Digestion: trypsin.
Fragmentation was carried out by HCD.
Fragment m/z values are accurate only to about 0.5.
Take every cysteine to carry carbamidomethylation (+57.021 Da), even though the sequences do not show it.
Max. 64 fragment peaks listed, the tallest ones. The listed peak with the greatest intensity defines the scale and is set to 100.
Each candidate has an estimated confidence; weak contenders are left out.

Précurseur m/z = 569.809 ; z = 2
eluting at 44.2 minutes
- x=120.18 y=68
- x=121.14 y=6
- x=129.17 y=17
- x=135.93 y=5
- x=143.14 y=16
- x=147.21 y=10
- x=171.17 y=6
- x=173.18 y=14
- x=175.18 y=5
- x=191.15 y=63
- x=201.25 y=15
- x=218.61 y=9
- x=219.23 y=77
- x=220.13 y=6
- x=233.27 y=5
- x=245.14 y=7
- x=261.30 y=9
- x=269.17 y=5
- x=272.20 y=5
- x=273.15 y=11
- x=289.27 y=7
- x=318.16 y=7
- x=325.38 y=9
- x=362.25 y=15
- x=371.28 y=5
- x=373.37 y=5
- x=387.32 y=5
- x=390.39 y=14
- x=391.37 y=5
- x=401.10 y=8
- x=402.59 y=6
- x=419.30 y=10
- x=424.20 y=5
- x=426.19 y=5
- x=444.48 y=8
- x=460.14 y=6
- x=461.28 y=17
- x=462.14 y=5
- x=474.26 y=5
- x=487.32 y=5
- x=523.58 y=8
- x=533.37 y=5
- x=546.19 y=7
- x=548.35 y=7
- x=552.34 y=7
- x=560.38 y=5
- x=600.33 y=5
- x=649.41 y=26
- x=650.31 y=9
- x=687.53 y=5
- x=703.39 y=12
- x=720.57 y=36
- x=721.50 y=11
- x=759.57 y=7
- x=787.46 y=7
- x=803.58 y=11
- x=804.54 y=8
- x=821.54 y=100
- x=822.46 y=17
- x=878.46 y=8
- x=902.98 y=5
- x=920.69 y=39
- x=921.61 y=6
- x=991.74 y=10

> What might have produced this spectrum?
- FAVTATSVTNK (confident)

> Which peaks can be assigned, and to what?
147.21 → y1
261.30 → y2
362.25 → y3
461.28 → y4
548.35 → y5
649.41 → y6
325.38 → y6²⁺
720.57 → y7
821.54 → y8
920.69 → y9
991.74 → y10
219.23 → b2
318.16 → b3
419.30 → b4
878.46 → b9
129.17 → y1-H2O
703.39 → y7-NH3
803.58 → y8-H2O
201.25 → b2-H2O
759.57 → b8-H2O
191.15 → a2
462.14 → y4 iso1
650.31 → y6 iso1
721.50 → y7 iso1
822.46 → y8 iso1
921.61 → y9 iso1